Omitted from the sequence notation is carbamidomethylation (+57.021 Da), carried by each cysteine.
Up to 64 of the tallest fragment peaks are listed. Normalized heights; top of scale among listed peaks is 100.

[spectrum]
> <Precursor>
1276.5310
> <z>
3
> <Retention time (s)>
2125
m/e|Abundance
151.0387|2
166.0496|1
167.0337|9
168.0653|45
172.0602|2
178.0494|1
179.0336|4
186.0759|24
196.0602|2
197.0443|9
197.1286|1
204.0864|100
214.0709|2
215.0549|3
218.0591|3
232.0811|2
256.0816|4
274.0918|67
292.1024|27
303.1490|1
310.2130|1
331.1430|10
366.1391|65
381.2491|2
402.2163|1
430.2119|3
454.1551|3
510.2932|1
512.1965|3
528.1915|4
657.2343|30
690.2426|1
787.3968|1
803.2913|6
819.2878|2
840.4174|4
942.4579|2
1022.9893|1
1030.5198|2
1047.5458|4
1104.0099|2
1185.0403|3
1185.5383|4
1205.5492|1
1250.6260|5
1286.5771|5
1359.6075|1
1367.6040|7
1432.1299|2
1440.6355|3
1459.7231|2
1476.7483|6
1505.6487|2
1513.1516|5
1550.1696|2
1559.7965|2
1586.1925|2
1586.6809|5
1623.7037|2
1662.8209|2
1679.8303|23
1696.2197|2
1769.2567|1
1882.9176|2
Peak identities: {"1047.55": "y9", "218.06": "b2 +CG", "331.14": "b3 +L", "430.21": "b4 +V", "1030.52": "y9-NH3", "303.15": "a3", "402.22": "a4", "168.07": "HexNAc-2H2O oxonium", "186.08": "HexNAc-H2O oxonium", "204.09": "HexNAc oxonium", "274.09": "NeuAc-H2O oxonium", "292.10": "NeuAc oxonium", "366.14": "HexHexNAc oxonium", "512.20": "HexHexNAcFuc oxonium", "528.19": "Hex2HexNAc oxonium", "657.23": "HexHexNAcNeuAc oxonium", "840.42": "Y1²⁺", "1022.99": "Y3²⁺", "1104.01": "Y4²⁺", "1185.04": "Y5²⁺", "1476.75": "Y0", "1679.83": "Y1", "1882.92": "Y2", "197.13": "internal VP", "310.21": "internal LVP", "381.25": "internal PVLA", "510.29": "internal PVLAE", "1185.54": "Y5²⁺ isotope"}
First choice: CGLVPVLAENYN[Glycan:HexNAc4Hex5Fuc1NeuAc2]K
Confidence: fairly high, 90%
Could also be: none
Precursor error: -0.9 ppm
Share of listed intensity explained: 81%
Cleavages seen: 3 of 12
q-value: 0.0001
Neutral mass: 3826.571 Da

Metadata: The peptides come from proteins digested with trypsin. Fragmentation technique: HCD.